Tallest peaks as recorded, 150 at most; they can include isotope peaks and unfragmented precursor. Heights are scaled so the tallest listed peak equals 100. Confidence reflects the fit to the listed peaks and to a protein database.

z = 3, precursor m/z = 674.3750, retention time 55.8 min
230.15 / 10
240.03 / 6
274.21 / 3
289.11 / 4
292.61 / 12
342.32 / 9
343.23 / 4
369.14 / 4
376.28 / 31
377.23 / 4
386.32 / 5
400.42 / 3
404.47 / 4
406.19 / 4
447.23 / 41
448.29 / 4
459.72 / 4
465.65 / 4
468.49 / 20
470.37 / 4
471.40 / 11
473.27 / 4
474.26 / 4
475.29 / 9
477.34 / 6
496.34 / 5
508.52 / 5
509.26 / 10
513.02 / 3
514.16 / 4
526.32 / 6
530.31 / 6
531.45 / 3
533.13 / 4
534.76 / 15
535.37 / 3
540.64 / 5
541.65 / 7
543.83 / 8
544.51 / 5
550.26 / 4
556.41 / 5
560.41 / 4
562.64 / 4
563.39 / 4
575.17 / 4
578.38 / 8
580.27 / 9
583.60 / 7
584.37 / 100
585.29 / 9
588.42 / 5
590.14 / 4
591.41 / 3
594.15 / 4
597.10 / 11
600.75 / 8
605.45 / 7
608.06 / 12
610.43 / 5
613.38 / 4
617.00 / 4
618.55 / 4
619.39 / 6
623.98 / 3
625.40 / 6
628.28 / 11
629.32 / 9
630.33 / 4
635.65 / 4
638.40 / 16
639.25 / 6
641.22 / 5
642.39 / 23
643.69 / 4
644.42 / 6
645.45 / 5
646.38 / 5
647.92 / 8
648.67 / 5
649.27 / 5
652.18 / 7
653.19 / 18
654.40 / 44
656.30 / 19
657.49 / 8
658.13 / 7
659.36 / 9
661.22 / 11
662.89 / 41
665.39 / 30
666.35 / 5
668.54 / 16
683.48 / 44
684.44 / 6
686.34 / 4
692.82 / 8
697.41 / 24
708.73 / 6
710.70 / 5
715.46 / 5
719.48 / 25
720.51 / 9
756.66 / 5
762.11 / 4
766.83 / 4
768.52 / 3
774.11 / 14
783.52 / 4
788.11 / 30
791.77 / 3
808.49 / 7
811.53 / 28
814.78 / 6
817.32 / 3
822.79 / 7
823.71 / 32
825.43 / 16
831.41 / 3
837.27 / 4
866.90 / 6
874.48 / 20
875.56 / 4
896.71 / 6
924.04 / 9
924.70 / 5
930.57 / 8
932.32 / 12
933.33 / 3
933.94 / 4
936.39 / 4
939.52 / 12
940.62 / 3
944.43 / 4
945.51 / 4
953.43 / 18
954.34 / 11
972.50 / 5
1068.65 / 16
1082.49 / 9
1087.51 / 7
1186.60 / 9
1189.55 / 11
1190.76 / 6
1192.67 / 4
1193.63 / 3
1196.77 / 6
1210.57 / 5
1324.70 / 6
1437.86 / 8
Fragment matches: y2 +NR = 289.11; y3 +S = 376.28; y4 +A = 447.23; y6 +LH = 697.41; y7 +Q = 825.43; y8 +Q = 953.43; y9 +E = 1082.49; y10 +Q = 1210.57; b2 +[+229.1629]-LQ = 471.40; b4 +IV = 683.48; b4++ = 342.32; b5 +Q = 811.53; b6 +Q = 939.52; b7 +E = 1068.65; b7++ = 534.76; b8 +Q = 1196.77; b9 +Q = 1324.70; b9++ = 662.89; b11++ +LH = 788.11; b12++ +A = 823.71; b14++ +SN = 924.04; y8-H2O++ = 468.49; b4-H2O = 665.39; a3 = 556.41; b3 or y5 = 584.37; y12++ or b10++ = 719.48; p-H2O+++ = 668.54; y3 iso1 = 377.23; y4 iso1 = 448.29; b4-H2O iso1 = 666.35; b4 iso1 = 684.44; b6 iso1 = 940.62; y8 iso1 = 954.34
Leading candidate: [+229.1629]-LQIVQQEQQLHASNR
How sure: 0.99
Theoretical neutral mass: 2020.1017 Da
Mass error: +0.7 ppm
Bond coverage: 11 of 14
Protein: mRNA-decapping enzyme 1B (DCP1B, Q8IZD4)
Measured neutral mass: 2020.103 Da
Order not fixed by the main ion series: L1-Q2, I3-V4, L10-H11

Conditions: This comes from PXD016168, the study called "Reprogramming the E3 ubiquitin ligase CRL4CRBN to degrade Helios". The sample under study is from Homo sapiens. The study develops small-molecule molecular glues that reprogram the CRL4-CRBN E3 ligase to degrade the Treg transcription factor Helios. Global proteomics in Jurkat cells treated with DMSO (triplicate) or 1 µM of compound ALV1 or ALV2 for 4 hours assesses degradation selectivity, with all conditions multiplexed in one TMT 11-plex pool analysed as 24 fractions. Protein cleavage by trypsin. Spectra from Orbitrap Fusion Lumos, fragmentation method CID. Fragment tolerance: 0.5 m/z.